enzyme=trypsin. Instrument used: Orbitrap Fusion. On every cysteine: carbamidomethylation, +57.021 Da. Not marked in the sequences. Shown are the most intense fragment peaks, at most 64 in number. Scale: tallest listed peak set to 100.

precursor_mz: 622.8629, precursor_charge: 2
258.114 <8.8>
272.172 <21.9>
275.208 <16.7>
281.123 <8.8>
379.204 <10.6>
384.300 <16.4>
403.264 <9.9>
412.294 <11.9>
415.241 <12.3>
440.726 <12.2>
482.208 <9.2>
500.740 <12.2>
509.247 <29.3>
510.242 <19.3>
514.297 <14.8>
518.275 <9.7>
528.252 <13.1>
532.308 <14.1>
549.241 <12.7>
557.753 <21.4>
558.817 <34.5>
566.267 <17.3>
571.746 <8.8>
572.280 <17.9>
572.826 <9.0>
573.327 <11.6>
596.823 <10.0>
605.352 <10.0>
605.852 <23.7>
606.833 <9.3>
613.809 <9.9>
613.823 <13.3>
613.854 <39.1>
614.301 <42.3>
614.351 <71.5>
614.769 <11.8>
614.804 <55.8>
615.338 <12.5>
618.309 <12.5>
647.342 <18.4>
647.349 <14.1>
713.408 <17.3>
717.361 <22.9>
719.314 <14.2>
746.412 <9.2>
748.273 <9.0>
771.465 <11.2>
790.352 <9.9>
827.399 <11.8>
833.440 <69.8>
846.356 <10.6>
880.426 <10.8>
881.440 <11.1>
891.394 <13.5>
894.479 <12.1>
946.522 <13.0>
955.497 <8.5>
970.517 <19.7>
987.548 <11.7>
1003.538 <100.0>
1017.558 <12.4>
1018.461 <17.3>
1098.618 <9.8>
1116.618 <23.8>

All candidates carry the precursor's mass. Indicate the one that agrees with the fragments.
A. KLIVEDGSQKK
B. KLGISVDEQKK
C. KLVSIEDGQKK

(B)

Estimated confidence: confident, 99%
What each peak is:
- y9, 1003.538
- p-NH3²⁺, 614.351
- y7, 833.440
- p-H2O²⁺, 613.854
- y10²⁺, 558.817
- y10, 1116.618
- b9, 970.517
- y5, 647.342
- b7, 713.408
- y2, 275.208
- a4, 384.300
- y4-H2O, 514.297
- y4, 532.308
- y8, 946.522
- b4, 412.294
- y3, 403.264
- b10, 1098.618
- y6, 746.412